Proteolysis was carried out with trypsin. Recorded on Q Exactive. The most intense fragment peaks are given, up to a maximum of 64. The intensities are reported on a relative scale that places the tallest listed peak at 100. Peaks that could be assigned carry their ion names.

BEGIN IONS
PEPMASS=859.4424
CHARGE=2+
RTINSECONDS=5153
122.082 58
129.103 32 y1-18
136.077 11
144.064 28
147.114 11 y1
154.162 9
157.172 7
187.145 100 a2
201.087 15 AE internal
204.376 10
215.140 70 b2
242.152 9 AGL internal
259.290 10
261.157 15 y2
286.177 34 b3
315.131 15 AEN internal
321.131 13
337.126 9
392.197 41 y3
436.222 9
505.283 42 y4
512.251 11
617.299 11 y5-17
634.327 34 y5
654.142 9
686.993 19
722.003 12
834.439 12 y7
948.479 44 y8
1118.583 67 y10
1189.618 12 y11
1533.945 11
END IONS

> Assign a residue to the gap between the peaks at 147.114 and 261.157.
Measured gap 114.043 versus residue mass 114.043: a match to asparagine (N).

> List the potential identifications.
TIAENAGLNSIEIMNK - 99%